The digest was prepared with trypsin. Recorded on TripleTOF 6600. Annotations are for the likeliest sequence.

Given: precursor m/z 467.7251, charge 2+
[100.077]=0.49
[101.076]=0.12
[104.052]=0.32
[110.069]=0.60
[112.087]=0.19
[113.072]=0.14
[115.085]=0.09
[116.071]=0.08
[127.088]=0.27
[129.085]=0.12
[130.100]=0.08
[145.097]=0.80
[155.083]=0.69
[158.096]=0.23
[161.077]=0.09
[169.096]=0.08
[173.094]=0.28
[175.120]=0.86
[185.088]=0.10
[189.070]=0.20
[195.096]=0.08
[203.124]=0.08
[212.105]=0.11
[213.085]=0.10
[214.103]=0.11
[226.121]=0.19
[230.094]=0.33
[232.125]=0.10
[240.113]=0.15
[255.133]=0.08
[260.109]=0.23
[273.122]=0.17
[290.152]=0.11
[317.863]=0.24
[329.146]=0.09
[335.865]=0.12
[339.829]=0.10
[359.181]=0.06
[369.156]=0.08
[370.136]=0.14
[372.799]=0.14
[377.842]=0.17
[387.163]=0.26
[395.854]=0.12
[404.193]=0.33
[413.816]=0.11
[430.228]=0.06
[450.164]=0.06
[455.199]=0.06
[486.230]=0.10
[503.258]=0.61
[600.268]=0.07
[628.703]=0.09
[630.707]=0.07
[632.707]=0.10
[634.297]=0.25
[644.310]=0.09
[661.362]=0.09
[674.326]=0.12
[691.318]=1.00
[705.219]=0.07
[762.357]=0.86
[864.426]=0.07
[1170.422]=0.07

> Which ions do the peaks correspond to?
175.120 [y1 +R] | 404.193 [y3 +ND] | 503.258 [y4 +V] | 634.297 [y5 +M] | 691.318 [y6 +G] | 762.357 [y7 +A] | 173.094 [b2 +AT] | 273.122 [y2-NH3] | 387.163 [y3-NH3] | 486.230 [y4-NH3] | 155.083 [b2-H2O] | 226.121 [b3-H2O] | 145.097 [a2] | 189.070 [internal GM] | 329.146 [internal VND] | 104.052 [imm M] | 112.087 [imm R-NH3]

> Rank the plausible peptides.
* ATAGMVNDR [very high, 99%]

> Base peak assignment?
m/z 691.318 is y6: the last 6 residues (GMVNDR), charge 1+.

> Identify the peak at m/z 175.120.
The peak at m/z 175.120 comes from y1, that is, the last residue (R), charge 1+.